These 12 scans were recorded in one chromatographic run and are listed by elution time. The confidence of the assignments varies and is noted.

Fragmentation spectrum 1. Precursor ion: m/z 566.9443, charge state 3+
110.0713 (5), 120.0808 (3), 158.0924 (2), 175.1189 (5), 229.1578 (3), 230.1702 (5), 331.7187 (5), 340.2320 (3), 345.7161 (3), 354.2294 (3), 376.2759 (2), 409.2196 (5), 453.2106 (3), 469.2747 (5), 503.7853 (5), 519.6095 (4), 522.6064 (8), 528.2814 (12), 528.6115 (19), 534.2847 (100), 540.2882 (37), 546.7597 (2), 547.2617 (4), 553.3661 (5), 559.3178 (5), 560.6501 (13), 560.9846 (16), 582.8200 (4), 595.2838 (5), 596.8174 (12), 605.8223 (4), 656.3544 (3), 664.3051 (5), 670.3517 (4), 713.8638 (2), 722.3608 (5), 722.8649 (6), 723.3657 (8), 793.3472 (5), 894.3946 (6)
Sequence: [+229.1629]-ARLHTES[+79.9663]GEFSR
Chance of being right: 99%
Fragment annotation: {"534.28": "p-H3PO4+++", "596.82": "b9-H3PO4++", "894.39": "y8-H3PO4", "175.12": "y1", "230.17": "cleaved tag", "553.37": "b3-NH3", "503.79": "b7-H3PO4++", "595.28": "y5", "664.31": "y6-H3PO4", "110.07": "imm(H)", "793.35": "y7-H3PO4", "469.27": "b6++", "409.22": "y3", "670.35": "b10-H3PO4++", "229.16": "b2++", "120.08": "imm(F)", "345.72": "b4-NH3++", "354.23": "b4++", "713.86": "b11-H3PO4++", "158.09": "y1-NH3"}

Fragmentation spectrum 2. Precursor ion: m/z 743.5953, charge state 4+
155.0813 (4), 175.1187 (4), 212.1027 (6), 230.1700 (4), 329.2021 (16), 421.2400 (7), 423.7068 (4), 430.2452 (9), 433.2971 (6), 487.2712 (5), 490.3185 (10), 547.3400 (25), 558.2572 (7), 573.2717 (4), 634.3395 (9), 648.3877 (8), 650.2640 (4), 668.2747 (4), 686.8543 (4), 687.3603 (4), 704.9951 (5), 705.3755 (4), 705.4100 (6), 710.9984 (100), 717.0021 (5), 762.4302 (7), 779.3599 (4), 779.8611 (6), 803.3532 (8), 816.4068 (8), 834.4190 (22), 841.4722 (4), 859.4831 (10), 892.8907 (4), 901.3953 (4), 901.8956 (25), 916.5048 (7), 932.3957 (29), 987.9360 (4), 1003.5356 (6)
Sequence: [+229.1629]-TSS[+79.9663]FAEPGGGGGGGGGGPGGSASGPGGTGGGK[+229.1629]
Chance of being right: 40%
Could also be: [+229.1629]-TS[+79.9663]SFAEPGGGGGGGGGGPGGSASGPGGTGGGK[+229.1629] - 35%; [+229.1629]-T[+79.9663]SSFAEPGGGGGGGGGGPGGSASGPGGTGGGK[+229.1629] - 15%
Same sequence; the site is what is uncertain.
Fragment annotation for the first candidate: {"932.40": "b6", "547.34": "y4", "834.42": "b6-H3PO4", "490.32": "y3", "859.48": "y8", "634.34": "b4-H3PO4", "430.25": "y8++", "803.35": "b5", "648.39": "y5", "916.50": "y9", "421.24": "y8-H2O++", "762.43": "y7", "433.30": "y2", "212.10": "internal PGG", "1003.54": "y10", "705.41": "y6", "487.27": "b3-H3PO4", "230.17": "cleaved tag", "841.47": "y8-H2O", "687.36": "y15++ iso1", "155.08": "internal PG", "686.85": "y15++", "705.38": "b5-H3PO4"}

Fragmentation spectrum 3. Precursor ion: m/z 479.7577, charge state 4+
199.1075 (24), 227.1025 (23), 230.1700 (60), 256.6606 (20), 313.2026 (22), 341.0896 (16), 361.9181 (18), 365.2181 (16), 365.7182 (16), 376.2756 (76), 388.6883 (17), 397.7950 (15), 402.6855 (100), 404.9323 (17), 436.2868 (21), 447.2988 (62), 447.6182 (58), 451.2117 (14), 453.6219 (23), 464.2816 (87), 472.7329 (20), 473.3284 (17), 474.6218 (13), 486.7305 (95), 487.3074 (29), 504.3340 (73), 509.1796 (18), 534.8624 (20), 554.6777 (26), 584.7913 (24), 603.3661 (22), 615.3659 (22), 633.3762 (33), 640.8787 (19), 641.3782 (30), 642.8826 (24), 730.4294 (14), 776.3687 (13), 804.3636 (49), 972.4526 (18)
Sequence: [+229.1629]-PHPY[+79.9663]PALTPEQK[+229.1629]
Chance of being right: 99%
Fragment annotation: {"402.69": "b4++", "486.73": "b6++", "464.28": "b2", "376.28": "y1", "504.33": "y2", "230.17": "cleaved tag", "804.36": "b4", "633.38": "y3", "487.31": "y2-NH3", "584.79": "b8-H2O++", "199.11": "internal TP", "227.10": "internal PE", "615.37": "y3-H2O", "436.29": "a2", "509.18": "internal PY[+79.9663]PA", "972.45": "b6", "365.72": "y4++", "341.09": "internal PY[+79.9663]", "730.43": "y4", "451.21": "b5++", "776.37": "a4"}

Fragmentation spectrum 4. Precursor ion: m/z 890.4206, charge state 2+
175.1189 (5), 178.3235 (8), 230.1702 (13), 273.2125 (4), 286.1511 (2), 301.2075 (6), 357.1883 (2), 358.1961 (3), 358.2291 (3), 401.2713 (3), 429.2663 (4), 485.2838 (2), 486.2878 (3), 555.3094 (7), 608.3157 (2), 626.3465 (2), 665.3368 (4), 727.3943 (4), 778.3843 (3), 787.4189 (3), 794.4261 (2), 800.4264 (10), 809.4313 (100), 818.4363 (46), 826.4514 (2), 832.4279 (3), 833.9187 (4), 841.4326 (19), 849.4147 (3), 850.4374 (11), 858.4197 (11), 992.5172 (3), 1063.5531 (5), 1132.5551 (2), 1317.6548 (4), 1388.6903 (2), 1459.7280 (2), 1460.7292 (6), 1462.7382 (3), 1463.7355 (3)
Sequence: [+229.1629]-AGAGS[+79.9663]ATLSM[+15.9949]AYAGAR
Chance of being right: 80%
Could also be: [+229.1629]-AGAGSAT[+79.9663]LSM[+15.9949]AYAGAR - 10%; [+229.1629]-AGAGSATLS[+79.9663]M[+15.9949]AYAGAR - 5%
Same sequence; the site is what is uncertain.
Fragment annotation for the first candidate: {"841.43": "p-H3PO4++", "230.17": "cleaved tag", "858.42": "p-CH4SO++", "555.31": "b5-H3PO4", "301.21": "b1", "175.12": "y1", "1063.55": "y11-CH4SO", "429.27": "b3", "273.21": "a1", "727.39": "b7-H3PO4", "358.23": "b2", "401.27": "a3", "778.38": "y8-CH4SO", "486.29": "b4", "992.52": "y10-CH4SO", "286.15": "y3-NH3", "626.35": "b6-H3PO4", "608.32": "y6", "357.19": "y4-NH3"}

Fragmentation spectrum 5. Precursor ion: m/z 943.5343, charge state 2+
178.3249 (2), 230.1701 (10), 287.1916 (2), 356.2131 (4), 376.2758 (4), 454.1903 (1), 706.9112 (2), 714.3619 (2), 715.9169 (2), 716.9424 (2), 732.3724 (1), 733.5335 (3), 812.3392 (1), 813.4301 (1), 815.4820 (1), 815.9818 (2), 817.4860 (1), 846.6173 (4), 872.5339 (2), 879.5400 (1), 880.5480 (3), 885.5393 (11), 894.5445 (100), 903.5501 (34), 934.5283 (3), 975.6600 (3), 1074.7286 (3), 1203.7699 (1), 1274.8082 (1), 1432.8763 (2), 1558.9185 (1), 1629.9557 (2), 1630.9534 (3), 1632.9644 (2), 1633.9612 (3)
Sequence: [+229.1629]-GS[+79.9663]GTAEVELK[+229.1629]K[+229.1629]
Chance of being right: 99%
Fragment annotation: {"894.54": "p-H3PO4++", "230.17": "cleaved tag", "356.21": "b2-H3PO4", "376.28": "y1", "846.62": "y3", "1074.73": "y5", "975.66": "y4", "934.53": "p-H2O++", "733.53": "y2", "1432.88": "y9", "714.36": "b6-H3PO4", "716.94": "y9++", "287.19": "b1", "706.91": "b10-H3PO4++", "1203.77": "y6", "1274.81": "y7", "454.19": "b2", "813.43": "b7-H3PO4", "812.34": "b6"}

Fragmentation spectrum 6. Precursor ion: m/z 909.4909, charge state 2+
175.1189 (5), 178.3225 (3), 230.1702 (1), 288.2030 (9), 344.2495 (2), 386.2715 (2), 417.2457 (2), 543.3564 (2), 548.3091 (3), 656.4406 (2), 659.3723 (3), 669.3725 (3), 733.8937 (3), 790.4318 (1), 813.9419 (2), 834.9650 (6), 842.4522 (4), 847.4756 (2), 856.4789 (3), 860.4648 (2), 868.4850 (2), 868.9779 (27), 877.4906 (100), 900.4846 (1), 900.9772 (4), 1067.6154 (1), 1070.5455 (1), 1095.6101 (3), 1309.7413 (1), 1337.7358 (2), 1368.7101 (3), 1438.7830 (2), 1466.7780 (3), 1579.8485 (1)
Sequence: [+229.1629]-RANLM[+15.9949]QAEIEELR
Chance of being right: 90%
Fragment annotation: {"877.49": "p-CH4SO++", "288.20": "y2", "175.12": "y1", "900.98": "p-NH3++", "1466.78": "b11-CH4SO", "659.37": "y5", "1095.61": "b8-CH4SO", "1368.71": "y12-CH4SO", "417.25": "y3", "386.27": "b1", "543.36": "a3", "1337.74": "b10-CH4SO", "1070.55": "y9-CH4SO", "230.17": "cleaved tag", "900.48": "p-H2O++"}

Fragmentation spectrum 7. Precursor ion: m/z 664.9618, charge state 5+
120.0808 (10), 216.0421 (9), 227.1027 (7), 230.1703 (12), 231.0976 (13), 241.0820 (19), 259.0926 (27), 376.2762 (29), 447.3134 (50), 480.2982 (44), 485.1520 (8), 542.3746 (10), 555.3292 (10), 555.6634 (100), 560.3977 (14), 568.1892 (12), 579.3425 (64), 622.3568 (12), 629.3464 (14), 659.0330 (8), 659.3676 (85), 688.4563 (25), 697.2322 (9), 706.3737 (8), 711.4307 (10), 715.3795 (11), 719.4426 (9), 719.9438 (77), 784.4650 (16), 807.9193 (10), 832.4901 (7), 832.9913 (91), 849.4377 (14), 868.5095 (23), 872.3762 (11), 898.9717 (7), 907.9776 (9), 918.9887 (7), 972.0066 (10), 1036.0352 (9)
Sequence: [+229.1629]-VGNEY[+79.9663]VTK[+229.1629]GQTVQQVYNSVGALAK[+229.1629]
Chance of being right: 90%
Fragment annotation: {"447.31": "y2", "376.28": "y1", "688.46": "y5", "849.44": "b11-H2O++", "629.35": "b4", "560.40": "y3", "230.17": "cleaved tag", "872.38": "b5", "715.38": "b8++", "807.92": "b10++", "972.01": "b13++", "1036.04": "b14++", "216.04": "imm(Y(ph))", "907.98": "b12++", "706.37": "b8-H2O++", "898.97": "b12-H2O++"}

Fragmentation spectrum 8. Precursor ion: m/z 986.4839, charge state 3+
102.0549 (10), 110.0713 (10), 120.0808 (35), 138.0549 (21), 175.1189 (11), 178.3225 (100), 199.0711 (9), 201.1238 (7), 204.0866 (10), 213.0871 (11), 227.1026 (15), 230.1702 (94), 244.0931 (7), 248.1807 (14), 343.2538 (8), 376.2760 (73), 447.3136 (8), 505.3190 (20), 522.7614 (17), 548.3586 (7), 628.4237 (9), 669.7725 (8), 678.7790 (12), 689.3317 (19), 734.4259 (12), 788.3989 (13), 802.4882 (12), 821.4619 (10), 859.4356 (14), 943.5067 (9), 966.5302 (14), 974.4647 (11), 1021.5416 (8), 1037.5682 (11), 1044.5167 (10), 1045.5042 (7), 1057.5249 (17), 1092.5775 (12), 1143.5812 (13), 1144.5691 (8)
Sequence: [+229.1629]-AEGSDVANAVLDGADC[+45.9877]IM[+15.9949]LSGETAK[+229.1629]
Chance of being right: 90%
Fragment annotation: {"230.17": "cleaved tag", "376.28": "y1", "689.33": "b5", "859.44": "b7", "788.40": "b6", "1143.58": "b10", "734.43": "y5", "102.05": "imm(E)", "821.46": "y6", "1044.52": "b9", "447.31": "y2", "244.09": "internal DGA", "548.36": "y3"}

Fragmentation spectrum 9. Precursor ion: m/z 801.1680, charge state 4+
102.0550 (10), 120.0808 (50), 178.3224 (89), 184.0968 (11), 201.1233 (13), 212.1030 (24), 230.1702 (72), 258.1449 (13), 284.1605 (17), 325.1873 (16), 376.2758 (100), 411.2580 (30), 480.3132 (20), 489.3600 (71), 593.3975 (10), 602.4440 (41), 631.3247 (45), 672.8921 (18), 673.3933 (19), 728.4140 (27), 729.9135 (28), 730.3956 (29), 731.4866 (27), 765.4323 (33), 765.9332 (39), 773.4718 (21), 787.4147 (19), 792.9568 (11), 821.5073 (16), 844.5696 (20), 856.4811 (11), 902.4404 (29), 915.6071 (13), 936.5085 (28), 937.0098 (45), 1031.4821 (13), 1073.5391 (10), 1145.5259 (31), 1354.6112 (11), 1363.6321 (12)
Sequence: [+229.1629]-DATNVGDEGGFAPNILENNEALELLK[+229.1629]
Chance of being right: 90%
Fragment annotation: {"376.28": "y1", "230.17": "cleaved tag", "489.36": "y2", "120.08": "imm(F)", "631.32": "b4", "602.44": "y3", "1145.53": "b10", "730.40": "b5", "902.44": "b7", "731.49": "y4", "212.10": "internal PN", "844.57": "y5", "787.41": "b6", "325.19": "internal PNI", "915.61": "y6", "1031.48": "b8", "1363.63": "b12", "102.06": "imm(E)"}

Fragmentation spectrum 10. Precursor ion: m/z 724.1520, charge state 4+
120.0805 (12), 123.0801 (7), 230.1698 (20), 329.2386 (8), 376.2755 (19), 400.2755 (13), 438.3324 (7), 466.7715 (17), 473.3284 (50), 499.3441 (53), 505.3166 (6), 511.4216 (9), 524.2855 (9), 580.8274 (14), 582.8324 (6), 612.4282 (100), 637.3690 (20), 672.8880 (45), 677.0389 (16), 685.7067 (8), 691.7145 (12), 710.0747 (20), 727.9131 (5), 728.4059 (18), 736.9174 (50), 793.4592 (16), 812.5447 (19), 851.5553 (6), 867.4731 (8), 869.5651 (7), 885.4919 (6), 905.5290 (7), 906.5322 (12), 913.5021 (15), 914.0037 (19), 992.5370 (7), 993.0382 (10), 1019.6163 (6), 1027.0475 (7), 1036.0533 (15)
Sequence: [+229.1629]-VAVLISGTGS[+79.9663]NLQALIDSTRDPK[+229.1629]
Chance of being right: 80%
Could also be: [+229.1629]-VAVLISGT[+79.9663]GSNLQALIDSTRDPK[+229.1629] - 20%
Same sequence; the site is what is uncertain.
Fragment annotation for the first candidate: {"612.43": "b4", "499.34": "b3", "736.92": "y11++", "473.33": "y2", "672.89": "y10++", "637.37": "y9++", "230.17": "cleaved tag", "812.54": "b6", "376.28": "y1", "914.00": "y15-H3PO4++ iso1", "728.41": "y11-NH3++", "466.77": "y6++", "793.46": "y12++", "913.50": "y15-H3PO4++", "1036.05": "y18-H3PO4++", "580.83": "y8++", "400.28": "b2", "993.04": "y17-H3PO4++ iso1", "524.29": "y7++", "329.24": "b1", "869.57": "b7", "992.54": "y17-H3PO4++", "851.56": "b7-H2O", "727.91": "y11-H2O++"}

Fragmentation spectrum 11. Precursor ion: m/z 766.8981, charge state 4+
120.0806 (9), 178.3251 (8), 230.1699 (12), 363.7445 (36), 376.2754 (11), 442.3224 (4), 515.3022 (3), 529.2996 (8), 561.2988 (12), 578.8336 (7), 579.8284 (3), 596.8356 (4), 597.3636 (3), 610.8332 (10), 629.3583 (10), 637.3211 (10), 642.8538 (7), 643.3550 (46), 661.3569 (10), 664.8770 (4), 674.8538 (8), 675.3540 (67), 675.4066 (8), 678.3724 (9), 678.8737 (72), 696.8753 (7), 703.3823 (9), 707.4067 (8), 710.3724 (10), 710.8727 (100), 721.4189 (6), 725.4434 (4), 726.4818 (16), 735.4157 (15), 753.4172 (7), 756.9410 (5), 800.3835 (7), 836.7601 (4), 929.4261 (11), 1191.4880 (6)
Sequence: [+229.1629]-FMEYEM[+15.9949]DLTFVGVVGM[+15.9949]LDPPRK[+229.1629]
Chance of being right: 90%
Fragment annotation: {"363.74": "y4++", "726.48": "y4", "230.17": "cleaved tag", "376.28": "y1", "929.43": "b5", "629.36": "y9++", "637.32": "b3", "120.08": "imm(F)", "675.41": "y11-CH4SO++", "707.41": "y11++", "800.38": "b4", "1191.49": "b7", "756.94": "y12++", "597.36": "y9-CH4SO++", "579.83": "y8++"}

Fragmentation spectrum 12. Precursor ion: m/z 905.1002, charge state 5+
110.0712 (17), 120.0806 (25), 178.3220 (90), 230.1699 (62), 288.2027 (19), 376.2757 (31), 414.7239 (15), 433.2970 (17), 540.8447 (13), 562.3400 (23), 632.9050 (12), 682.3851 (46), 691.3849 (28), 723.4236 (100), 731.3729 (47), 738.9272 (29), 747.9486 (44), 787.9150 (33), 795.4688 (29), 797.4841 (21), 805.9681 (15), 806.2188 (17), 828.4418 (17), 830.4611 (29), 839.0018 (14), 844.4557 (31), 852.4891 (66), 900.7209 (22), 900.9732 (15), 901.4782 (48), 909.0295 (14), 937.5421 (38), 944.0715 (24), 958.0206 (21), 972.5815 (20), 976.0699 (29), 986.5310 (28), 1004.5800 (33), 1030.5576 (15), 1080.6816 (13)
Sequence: [+229.1629]-GYTGK[+229.1629]S[+79.9663]ITDIINIGIGGSDLGPLM[+15.9949]VTEALK[+229.1629]PYSK[+229.1629]
Chance of being right: 40%
Could also be: [+229.1629]-GYT[+79.9663]GK[+229.1629]SITDIINIGIGGSDLGPLM[+15.9949]VTEALK[+229.1629]PYSK[+229.1629] - 30%; [+229.1629]-GYTGK[+229.1629]SIT[+79.9663]DIINIGIGGSDLGPLM[+15.9949]VTEALK[+229.1629]PYSK[+229.1629] - 15%
Same sequence; the site is what is uncertain.
Fragment annotation for the first candidate: {"723.42": "y4", "852.49": "b12-H3PO4++", "230.17": "cleaved tag", "901.48": "b12++", "731.37": "b9++", "682.39": "b9-H3PO4++", "747.95": "y9++", "937.54": "b14-H3PO4++", "787.92": "b10++", "1004.58": "y14++", "376.28": "y1", "844.46": "b11++", "795.47": "b11-H3PO4++", "976.07": "y13++", "738.93": "b10-H3PO4++", "986.53": "b14++", "944.07": "y13-CH4SO++", "797.48": "y10++", "958.02": "b13++", "972.58": "y14-CH4SO++", "909.03": "b13-H3PO4++", "540.84": "y5++", "1080.68": "y5", "632.91": "y7++"}

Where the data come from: Source species: Mus musculus. The study asks how the natural compound Corylin delays aging in mice, using proteome, phosphoproteome and lysine acetylome profiling of quadriceps, kidney and liver from male and female mice. Young, aged, and aged Corylin-treated mice are compared, with samples multiplexed by TMT 10-plex labeling alongside a pooled reference channel. These runs are the phosphoproteome part. Sample details: strain: C57BL/6J; material: quadriceps muscle; extract: TiO2 phosphopeptide enrichment (acetyl-lysine flow-through); sex: male; mixed groups: young, aged, aged + Corylin, pooled reference. Digestion: trypsin. Which instrument? Orbitrap Fusion Lumos.